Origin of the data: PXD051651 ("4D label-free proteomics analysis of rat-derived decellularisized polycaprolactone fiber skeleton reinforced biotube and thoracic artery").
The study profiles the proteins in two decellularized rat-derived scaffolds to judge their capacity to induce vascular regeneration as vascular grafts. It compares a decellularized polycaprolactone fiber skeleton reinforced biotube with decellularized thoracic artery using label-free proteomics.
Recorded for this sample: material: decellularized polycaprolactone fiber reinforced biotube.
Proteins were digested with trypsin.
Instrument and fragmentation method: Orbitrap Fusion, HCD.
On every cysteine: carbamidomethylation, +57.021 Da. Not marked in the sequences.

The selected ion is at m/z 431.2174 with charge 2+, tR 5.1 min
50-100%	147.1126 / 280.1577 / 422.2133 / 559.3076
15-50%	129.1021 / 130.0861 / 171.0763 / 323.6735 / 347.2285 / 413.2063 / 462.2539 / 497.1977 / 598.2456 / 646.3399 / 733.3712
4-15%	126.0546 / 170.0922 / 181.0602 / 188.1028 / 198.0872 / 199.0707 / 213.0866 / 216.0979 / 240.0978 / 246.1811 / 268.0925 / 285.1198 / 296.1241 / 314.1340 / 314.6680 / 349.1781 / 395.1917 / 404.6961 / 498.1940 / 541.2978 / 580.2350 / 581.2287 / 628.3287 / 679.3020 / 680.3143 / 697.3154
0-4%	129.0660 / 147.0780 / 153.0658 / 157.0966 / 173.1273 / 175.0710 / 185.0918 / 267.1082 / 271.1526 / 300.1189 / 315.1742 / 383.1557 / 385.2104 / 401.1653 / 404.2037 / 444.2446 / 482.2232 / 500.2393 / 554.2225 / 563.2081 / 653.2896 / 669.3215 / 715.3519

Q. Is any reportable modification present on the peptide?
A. No modification to report.

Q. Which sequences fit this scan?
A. QSSPDTVK
How sure: firm

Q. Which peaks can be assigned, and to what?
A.
147.1126  y1
246.1811  y2
347.2285  y3
462.2539  y4
559.3076  y5
280.1577  y5++
646.3399  y6
323.6735  y6++
733.3712  y7
216.0979  b2
129.1021  y1-H2O
130.0861  y1-NH3
444.2446  y4-H2O
541.2978  y5-H2O
271.1526  y5-H2O++
628.3287  y6-H2O
314.6680  y6-H2O++
198.0872  b2-H2O
199.0707  b2-NH3
285.1198  b3-H2O
383.1557  b4-NH3
497.1977  b5-H2O
598.2456  b6-H2O
697.3154  b7-H2O
188.1028  a2
422.2133  precursor-H2O++
147.0780  internal SS-CO
157.0966  internal SP-CO
175.0710  internal SS
185.0918  internal SP
213.0866  internal PD
296.1241  internal PDT-H2O
300.1189  internal SPD
314.1340  internal PDT
401.1653  internal SPDT

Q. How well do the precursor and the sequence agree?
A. The calculated m/z is 431.2193, so the error is -4.3 ppm.

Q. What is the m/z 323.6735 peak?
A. Ion y6++ is the peak at m/z 323.6735: the last 6 residues (SPDTVK), charge 2+.

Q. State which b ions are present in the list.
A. b2.

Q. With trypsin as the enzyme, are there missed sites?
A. No missed cleavages.